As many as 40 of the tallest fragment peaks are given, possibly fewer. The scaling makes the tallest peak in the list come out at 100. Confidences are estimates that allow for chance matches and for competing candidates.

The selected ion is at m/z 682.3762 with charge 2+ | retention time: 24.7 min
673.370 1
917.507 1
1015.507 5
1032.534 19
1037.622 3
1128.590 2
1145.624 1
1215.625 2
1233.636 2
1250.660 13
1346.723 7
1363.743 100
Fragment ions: [(673.370, "precursor-H2O^2"), (917.507, "b7"), (1015.507, "b8-NH3"), (1032.534, "b8"), (1128.590, "b9-NH3"), (1145.624, "b9"), (1215.625, "b10-NH3"), (1233.636, "y10-NH3"), (1250.660, "y10"), (1363.743, "precursor")]
Likeliest peptide: IPRRQEHDISL
Probability correct: 90%
Mods: none; Molecular formula: C58H98N20O18; Intensity explained: 94%; Source protein: Symplekin (SYMPK, Q92797); Organism: Homo sapiens; Observed mass: 1362.738 Da

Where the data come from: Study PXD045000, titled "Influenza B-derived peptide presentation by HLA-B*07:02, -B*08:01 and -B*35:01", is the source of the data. Sample source (organism): Homo sapiens. Cryomilled cell lysis, HLA-I immunoaffinity purification with W6/32, acid elution, RP-HPLC fractionation pooled into 9 pools, iRT peptides spiked; DDA LC-MS/MS on Q Exactive Plus. Conditions of this sample: strain: C1R.B*07:02; material: B-lymphoblastoid cells; genotype: transfected with HLA-B*07:02; treatment: uninfected; extract: HLA class I peptides immunopurified with W6/32 antibody; fraction: pool 4. Protease digestion: not performed.